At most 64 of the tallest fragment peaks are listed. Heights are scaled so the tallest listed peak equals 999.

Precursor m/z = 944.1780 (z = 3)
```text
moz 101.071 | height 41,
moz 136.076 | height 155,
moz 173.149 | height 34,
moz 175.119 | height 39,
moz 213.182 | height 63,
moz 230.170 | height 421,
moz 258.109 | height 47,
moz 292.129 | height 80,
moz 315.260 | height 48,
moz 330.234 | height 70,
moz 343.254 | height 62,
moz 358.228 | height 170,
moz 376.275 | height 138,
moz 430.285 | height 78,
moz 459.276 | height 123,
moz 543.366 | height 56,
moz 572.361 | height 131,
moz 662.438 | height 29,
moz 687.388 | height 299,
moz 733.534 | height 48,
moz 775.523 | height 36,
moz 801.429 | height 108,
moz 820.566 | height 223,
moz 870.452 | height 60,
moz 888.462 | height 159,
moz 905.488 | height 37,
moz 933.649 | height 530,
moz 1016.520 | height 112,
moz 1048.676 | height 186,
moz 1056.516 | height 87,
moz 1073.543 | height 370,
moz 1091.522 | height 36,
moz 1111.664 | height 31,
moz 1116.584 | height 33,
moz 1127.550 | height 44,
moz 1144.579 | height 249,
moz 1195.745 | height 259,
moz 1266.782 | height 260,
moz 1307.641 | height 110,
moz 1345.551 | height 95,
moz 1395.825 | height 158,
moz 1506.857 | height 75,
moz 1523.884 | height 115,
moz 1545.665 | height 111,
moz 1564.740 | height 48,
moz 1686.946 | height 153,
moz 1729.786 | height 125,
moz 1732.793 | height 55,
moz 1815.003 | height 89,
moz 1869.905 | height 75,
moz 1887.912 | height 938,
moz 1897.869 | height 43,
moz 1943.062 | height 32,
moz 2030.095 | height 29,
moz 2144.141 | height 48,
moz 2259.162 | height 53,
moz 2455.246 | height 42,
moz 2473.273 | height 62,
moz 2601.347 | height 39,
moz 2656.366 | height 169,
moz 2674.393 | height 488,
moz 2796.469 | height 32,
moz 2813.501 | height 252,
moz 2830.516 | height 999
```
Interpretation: (+229.16)-QTIDNSQGAYQEAFDISK(+229.16)K(+229.16)
Match confidence: confident, 99%
Precursor mass error: +0.2 ppm | Share of listed intensity explained: 68% | Protein match: 14-3-3 protein theta (YWHAQ, P27348) | Protein's organism: Homo sapiens | Precursor neutral mass: 2829.512 Da | Stretches of unproven order: none
Fragment assignments:
2830.516 → precursor
933.649 → y4
230.170 → intact tag
1073.543 → b8
687.388 → b4
1266.782 → y7
1195.745 → y6
1144.579 → b9
820.566 → y3
1048.676 → y5
358.228 → b1
888.462 → b6
1395.825 → y8
136.076 → imm. Y
1686.946 → y10
376.275 → y1
572.361 → b3
459.276 → b2
1523.884 → y9
1016.520 → b7
1307.641 → b10
801.429 → b5
1815.003 → y12
1056.516 → b8-NH3
292.129 → int(YQ)
1506.857 → y9-NH3
330.234 → a1
870.452 → b6-H2O
2259.162 → y16
733.534 → y2
2144.141 → y15
1564.740 → b12
258.109 → int(QE)
1127.550 → b9-NH3
1897.869 → b15
2455.246 → b18
101.071 → imm. Q
1116.584 → a9
1943.062 → y13
2030.095 → y14

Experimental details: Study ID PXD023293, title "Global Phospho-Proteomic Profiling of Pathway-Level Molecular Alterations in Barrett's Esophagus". Species of origin: Homo sapiens. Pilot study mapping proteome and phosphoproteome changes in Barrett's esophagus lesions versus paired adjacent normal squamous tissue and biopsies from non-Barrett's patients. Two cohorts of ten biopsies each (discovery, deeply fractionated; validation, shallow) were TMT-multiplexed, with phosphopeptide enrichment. Experimental condition: material: esophageal biopsy; multiplexed: Barrett's esophagus, paired adjacent normal and non-Barrett's control biopsies. Digested with trypsin. Which instrument? Q Exactive HF-X. Where isotope peaks gave a fragment's charge, it was converted to its singly charged m/z.